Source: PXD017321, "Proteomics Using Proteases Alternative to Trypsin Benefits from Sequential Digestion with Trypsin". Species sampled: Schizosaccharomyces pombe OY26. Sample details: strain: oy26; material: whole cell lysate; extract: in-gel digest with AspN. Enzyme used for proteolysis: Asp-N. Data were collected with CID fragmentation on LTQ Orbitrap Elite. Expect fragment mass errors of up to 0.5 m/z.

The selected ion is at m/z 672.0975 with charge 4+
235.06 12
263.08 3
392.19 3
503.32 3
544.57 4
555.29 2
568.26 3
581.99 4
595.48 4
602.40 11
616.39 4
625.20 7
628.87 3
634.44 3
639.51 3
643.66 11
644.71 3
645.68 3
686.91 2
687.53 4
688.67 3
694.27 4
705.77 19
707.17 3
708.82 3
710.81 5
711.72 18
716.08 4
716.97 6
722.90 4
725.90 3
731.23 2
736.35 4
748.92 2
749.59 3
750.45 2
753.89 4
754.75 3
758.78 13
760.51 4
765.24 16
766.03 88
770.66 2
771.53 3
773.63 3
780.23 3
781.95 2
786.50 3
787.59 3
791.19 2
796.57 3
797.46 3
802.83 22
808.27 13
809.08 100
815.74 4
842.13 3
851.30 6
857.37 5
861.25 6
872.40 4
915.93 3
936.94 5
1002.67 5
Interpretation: DFEYQMEIAKKLTC(cam)AAVAIKRAE
Probability correct: 99%
Modifications: carbamidomethylation on C14; Elemental formula: C118H193N31O36S2; Monoisotopic mass: 2684.3666 Da; Error: -2.1 ppm; Explained intensity: 15%; Measured neutral mass: 2684.361 Da; Order not shown by the fragments: D1-F2, Q5-K10, K11-L12, T13-A16, K20-E23
Ions assigned: 503.32 is y(4), 616.39 is y(5), 687.53 is y(6), 786.50 is y(7), 595.48 is y(11)(2+), 716.08 is y(13)(2+), 263.08 is b(2), 392.19 is b(3), 555.29 is b(4), 643.66 is y(12)-NH3(2+), 235.06 is a(2), 802.83 is y(21)-H2O(3+) or y(21)-NH3(3+)